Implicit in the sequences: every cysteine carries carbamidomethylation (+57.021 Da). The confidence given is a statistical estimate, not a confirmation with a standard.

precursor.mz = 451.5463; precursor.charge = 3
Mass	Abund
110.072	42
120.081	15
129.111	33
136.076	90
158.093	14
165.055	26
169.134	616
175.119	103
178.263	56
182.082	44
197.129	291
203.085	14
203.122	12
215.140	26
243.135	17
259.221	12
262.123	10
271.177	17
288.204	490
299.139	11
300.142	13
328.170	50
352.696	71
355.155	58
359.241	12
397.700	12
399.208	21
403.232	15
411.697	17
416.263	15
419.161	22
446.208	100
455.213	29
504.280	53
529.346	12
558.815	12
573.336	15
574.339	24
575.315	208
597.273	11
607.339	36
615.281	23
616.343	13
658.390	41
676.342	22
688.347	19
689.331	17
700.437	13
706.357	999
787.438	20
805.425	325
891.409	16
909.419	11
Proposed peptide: RGDGHADLSYVY [85%]
Modifications: none
Chemical formula: C59H85N17O20
Calculated mass: 1351.6157 Da
Error: +1.0 ppm
Matched intensity: 10%
Bonds covered: 5 of 11
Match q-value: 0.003
Measured neutral mass: 1351.617 Da
Specificity: one end was not made by the enzyme
Peak annotations: 446.208 = b9-H2O(2+) | 136.076 = Y immonium | 355.155 = b7(2+) | 182.082 = y1 | 110.072 = H immonium | 455.213 = b9(2+) | 411.697 = b8(2+) | 891.409 = b9-H2O | 909.419 = b9 | 262.123 = b5(2+)

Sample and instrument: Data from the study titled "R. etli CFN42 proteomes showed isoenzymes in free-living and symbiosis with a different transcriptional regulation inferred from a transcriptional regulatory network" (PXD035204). Sampled organism(s): Rhizobium etli CFN 42. Cells lysed in urea/CHAPS, reduced, alkylated with IAA, ethanol-precipitated, lysines chemically acetylated, trypsin-digested, SDC removed; nano-LC-MS/MS on Orbitrap, MaxQuant label-free identification. Experimental condition: strain: CFN42; material: free-living cells; setting: free-living culture; time: 6 h growth; medium: minimal medium with ammonium chloride and succinate. Protein digestion was performed with trypsin. Instrument = LTQ; fragmentation = HCD.